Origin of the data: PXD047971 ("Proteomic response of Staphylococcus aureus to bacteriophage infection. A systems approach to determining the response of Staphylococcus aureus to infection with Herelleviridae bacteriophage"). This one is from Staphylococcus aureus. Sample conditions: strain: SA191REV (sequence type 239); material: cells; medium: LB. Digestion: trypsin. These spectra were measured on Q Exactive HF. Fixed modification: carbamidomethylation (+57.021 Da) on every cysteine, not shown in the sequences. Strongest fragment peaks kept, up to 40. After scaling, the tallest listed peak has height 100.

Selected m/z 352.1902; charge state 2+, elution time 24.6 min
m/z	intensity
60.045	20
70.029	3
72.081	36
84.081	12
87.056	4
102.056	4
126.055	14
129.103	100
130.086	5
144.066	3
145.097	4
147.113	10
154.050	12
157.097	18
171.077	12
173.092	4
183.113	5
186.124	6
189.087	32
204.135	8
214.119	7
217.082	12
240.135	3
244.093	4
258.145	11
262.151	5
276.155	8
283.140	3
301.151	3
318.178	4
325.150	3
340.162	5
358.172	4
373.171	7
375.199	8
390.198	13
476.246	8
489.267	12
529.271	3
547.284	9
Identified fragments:
147.113: y1 +K
204.135: y2 +G
318.178: y3 +N
375.199: y4 +G
476.246: y5 +T
547.284: y6 +A
157.097: b2 +GV
130.086: y1-NH3
186.124: y2-H2O
301.151: y3-NH3
358.172: y4-NH3
529.271: y6-H2O
129.103: a2
145.097: int. AT-CO
173.092: int. AT
72.081: Imm-V
84.081: Imm-K-NH3
87.056: Imm-N
Candidate: GVATGNGK
Est. probability: 0.99
Runners-up: none found
Modifications: none; Chemical formula: C28H50N10O11; Monoisotopic mass: 702.3661 Da; Error: -0.3 ppm; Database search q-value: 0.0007; Organism: Staphylococcus aureus; Precursor neutral mass: 702.366 Da; Residues whose order the peaks leave open: G1-V2